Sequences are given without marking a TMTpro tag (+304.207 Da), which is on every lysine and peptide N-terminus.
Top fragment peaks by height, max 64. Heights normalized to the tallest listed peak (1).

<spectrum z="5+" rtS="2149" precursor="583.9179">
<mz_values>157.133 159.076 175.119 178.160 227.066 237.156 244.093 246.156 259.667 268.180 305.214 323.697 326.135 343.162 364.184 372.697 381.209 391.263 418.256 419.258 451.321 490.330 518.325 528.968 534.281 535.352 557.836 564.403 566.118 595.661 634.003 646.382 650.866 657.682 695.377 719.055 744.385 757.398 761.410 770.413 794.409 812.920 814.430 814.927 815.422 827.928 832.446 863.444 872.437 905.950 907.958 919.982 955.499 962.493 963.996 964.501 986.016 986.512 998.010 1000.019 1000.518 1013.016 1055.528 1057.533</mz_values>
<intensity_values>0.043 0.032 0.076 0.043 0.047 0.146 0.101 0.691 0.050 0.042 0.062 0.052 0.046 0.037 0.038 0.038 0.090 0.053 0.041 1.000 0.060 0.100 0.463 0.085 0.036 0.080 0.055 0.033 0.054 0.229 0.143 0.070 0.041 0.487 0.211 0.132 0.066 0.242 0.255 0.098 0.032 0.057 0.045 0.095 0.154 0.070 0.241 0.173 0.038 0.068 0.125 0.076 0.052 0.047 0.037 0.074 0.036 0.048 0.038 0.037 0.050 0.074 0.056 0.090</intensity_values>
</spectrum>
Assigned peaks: [(175.12, "y(1)"), (246.16, "y(2)"), (557.84, "y(7)++"), (650.87, "y(9)++"), (528.97, "y(11)+++"), (595.66, "y(13)+++"), (634.00, "y(14)+++"), (986.02, "y(15)++"), (657.68, "y(15)+++"), (695.38, "y(16)+++"), (719.06, "y(17)+++"), (757.40, "y(18)+++"), (419.26, "b(1)"), (518.33, "b(2)"), (646.38, "b(3)"), (761.41, "b(4)"), (832.45, "b(5)"), (744.39, "b(4)-NH3"), (814.43, "b(5)-H2O"), (815.42, "b(5)-NH3"), (827.93, "b(13)-H2O++"), (391.26, "a(1)"), (490.33, "a(2)"), (244.09, "int(QD)"), (343.16, "int(VQD)"), (305.21, "whole tag"), (986.51, "y(15)++ isotope")]
Peptide: NVQDAIADAEQRGEHALKDAR (near certain)
Monoisotopic mass: 2914.5506 Da
Share of listed intensity explained: 69%
Backbone bonds with an ion: 13 of 20
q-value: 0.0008
Observed mass: 2914.553 Da

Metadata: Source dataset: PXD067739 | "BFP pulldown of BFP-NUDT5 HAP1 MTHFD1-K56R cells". The sample was taken from Homo sapiens. Experimental condition: strain: HAP1; material: cells; genotype: MTHFD1 K56R; extract: BFP pulldown. The proteins were cleaved with trypsin. Instrument: Orbitrap Fusion Lumos, HCD.